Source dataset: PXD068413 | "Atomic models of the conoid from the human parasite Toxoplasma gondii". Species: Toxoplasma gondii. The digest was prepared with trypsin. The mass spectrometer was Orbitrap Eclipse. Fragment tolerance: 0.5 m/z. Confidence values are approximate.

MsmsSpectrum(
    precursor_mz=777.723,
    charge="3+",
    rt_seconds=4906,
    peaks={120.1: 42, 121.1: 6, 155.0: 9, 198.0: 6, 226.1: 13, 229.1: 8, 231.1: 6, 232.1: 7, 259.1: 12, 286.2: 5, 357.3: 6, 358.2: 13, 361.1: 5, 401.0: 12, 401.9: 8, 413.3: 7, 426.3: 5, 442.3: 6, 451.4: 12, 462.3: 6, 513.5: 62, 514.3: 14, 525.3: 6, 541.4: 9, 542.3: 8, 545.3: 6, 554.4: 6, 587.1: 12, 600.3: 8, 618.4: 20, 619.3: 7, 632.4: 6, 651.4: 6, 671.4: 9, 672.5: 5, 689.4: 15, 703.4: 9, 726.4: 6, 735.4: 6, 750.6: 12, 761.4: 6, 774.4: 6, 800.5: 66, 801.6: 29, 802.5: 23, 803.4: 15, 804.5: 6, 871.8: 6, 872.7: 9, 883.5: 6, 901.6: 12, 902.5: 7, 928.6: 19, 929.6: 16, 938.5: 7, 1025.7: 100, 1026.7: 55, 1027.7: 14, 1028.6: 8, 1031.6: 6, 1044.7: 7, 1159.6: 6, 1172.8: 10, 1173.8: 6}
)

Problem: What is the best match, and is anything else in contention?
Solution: AC(+57.02)ETGVALVEEFPGAPASVAVEK
Reliability: 99%
Alternatives: none close

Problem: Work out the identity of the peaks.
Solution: y5 = 545.3, y6 = 632.4, y7 = 703.4, y8 = 800.5, y8^2 = 401.0, y10 = 928.6, y11 = 1025.7, y11^2 = 513.5, y12 = 1172.8, y12^2 = 587.1, y13^2 = 651.4, b2 = 232.1, b3 = 361.1, b4 = 462.3, b6 = 618.4, b7 = 689.4, b9 = 901.6, b9^2 = 451.4, b11 = 1159.6, y2-NH3 = 259.1, y3-H2O = 357.3, y3-NH3 = 358.2, b6-H2O = 600.3, b7-H2O = 671.4, b9-H2O = 883.5, a8 = 774.4, imm F = 120.1, b6 13C = 619.3, y8 13C = 801.6, b9 13C = 902.5, y11 13C = 1026.7, y12 13C = 1173.8

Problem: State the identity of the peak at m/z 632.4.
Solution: The signal at m/z 632.4 corresponds to y6, namely the last 6 residues (SVAVEK), charge 1+.

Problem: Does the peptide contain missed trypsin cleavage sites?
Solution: Missed sites: 0.

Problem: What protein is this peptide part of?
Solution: Cytosolic Fe-S cluster assembly factor NUBP1 homolog (TGME49_280730, A0A125YQ56), residues 371 to 393.